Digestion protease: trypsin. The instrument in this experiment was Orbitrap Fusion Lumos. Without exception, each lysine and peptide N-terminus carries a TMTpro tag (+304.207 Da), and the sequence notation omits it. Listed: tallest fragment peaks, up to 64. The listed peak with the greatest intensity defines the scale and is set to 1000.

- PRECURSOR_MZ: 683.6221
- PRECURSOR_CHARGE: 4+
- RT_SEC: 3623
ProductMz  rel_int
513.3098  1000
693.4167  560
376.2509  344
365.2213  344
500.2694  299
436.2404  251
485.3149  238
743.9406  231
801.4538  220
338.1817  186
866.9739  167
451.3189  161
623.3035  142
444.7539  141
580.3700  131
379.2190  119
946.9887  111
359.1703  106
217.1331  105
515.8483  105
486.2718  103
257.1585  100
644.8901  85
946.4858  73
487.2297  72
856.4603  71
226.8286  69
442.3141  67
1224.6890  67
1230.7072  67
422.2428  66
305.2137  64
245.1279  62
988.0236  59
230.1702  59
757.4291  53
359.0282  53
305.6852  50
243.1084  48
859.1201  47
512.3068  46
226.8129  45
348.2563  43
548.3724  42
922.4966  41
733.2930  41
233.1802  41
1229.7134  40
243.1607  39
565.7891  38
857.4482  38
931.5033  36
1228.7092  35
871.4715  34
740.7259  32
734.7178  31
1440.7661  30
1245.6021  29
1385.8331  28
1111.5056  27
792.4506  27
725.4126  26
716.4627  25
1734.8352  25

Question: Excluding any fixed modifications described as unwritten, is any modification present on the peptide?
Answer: No modifications to list.

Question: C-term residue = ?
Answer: The residue is lysine (K).

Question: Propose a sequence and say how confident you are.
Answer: AHPFNQMDTPEEFKK (prob. 0.99)

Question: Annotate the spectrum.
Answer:
ion	m/z
y1	451.3189
y2 2+	442.3141
y3 2+	515.8483
y4 2+	580.3700
y5 2+	644.8901
y6	1385.8331
y6 2+	693.4167
y7 2+	743.9406
y8 2+	801.4538
y9 2+	866.9739
y11 2+	988.0236
b1	376.2509
b2	513.3098
b2 2+	257.1585
b3 2+	305.6852
b4	757.4291
b4 2+	379.2190
b5	871.4715
b5 2+	436.2404
b6 2+	500.2694
b7 2+	565.7891
b8	1245.6021
b8 2+	623.3035
y8-H2O 2+	792.4506
y10-NH3 2+	922.4966
a1	348.2563
a2	485.3149
int PF-CO	217.1331
int NQ	243.1084
int PF	245.1279
int PFN	359.1703
int PFNQ	487.2297
int PFNQMD	733.2930
cleaved tag	305.2137

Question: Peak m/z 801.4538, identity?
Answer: m/z: 801.4538 | Ion: y8 2+ | Description: the last 8 residues (DTPEEFKK), charge 2+

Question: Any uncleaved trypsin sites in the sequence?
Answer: 1 (after K14).